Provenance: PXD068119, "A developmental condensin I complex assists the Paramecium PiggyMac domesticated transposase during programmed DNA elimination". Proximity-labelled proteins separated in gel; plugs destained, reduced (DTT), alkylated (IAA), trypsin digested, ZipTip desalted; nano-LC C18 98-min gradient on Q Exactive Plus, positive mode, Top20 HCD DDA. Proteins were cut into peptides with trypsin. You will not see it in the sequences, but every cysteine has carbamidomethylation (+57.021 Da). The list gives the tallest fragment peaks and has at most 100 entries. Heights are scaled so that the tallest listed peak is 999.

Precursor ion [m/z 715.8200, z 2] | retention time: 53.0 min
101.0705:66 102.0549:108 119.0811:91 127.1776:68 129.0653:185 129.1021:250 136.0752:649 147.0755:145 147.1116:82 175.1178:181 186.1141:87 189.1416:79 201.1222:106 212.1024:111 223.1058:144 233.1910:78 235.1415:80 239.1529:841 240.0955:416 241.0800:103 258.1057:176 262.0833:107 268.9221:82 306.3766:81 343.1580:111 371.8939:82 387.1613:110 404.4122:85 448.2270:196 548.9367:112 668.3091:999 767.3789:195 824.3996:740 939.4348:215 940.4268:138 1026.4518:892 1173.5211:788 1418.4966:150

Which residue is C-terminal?
R (arginine).

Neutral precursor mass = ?
The expression (m/z − 1.00728) × 2 evaluates to 1429.625 Da.

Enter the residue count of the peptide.
12 residues long.

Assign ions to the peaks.
101.0705 [Imm-Q], 102.0549 [a1], 136.0752 [Imm-Y], 175.1178 [y1], 240.0955 [b2-H2O], 241.0800 [b2-NH3], 258.1057 [b2], 387.1613 [b3-H2O], 448.2270 [y3], 668.3091 [y5], 767.3789 [y6], 824.3996 [y7], 939.4348 [y8], 1026.4518 [y9], 1173.5211 [y10]

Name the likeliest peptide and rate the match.
EQFSDGVGYSWR
Assignment confidence: 99%

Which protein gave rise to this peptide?
asparagine synthase (glutamine-hydrolyzing) (GSPATT00008656001, A0CN48), residues 463 to 474 (other genes whose proteins hold it: 2).

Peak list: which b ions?
b2.

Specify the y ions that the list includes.
y1, y3, y5, y6, y7, y8, y9 and y10.

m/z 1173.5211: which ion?
You are looking at y10 at m/z 1173.5211, which corresponds to the last 10 residues (FSDGVGYSWR), charge 1+.